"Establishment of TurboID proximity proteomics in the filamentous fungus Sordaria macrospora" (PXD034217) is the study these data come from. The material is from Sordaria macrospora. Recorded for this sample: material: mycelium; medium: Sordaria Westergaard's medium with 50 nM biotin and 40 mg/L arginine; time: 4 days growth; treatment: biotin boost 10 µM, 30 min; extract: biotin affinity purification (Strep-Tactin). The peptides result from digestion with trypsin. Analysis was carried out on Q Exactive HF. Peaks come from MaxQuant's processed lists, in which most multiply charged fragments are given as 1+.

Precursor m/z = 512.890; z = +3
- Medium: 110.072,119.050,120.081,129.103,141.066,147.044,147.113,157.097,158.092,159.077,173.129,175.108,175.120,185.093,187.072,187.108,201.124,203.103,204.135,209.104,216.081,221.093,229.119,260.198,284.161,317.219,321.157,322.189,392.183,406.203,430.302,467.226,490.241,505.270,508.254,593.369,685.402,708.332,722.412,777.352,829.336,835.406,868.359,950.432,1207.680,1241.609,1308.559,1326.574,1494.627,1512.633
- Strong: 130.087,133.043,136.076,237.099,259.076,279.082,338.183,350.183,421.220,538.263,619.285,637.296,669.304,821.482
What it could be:
- (+27.99)-AHIASEAC(+57.02)MAEYR, strong
Elemental formula: C63H97N19O22S2
Calculated mass: 1535.6497 Da
Cleavages seen: 11 of 12
Precursor neutral mass: 1535.648 Da
Fragment assignments:
| m/z | ion |
|---|---|
| 175.120 | y1 |
| 338.183 | y2 |
| 467.226 | y3 |
| 538.263 | y4 |
| 669.304 | y5 |
| 829.336 | y6 |
| 237.099 | b2 |
| 350.183 | b3 |
| 421.220 | b4 |
| 508.254 | b5 |
| 637.296 | b6 |
| 708.332 | b7 |
| 868.359 | b8 |
| 158.092 | y1-NH3 |
| 321.157 | y2-NH3 |
| 490.241 | b5-H2O |
| 619.285 | b6-H2O |
| 209.104 | a2 |
| 322.189 | a3 |
| 141.066 | int. AS-H2O |
| 159.077 | int. AS |
| 110.072 | imm(H) |
| 133.043 | imm(C(cam)) |
| 136.076 | imm(Y) |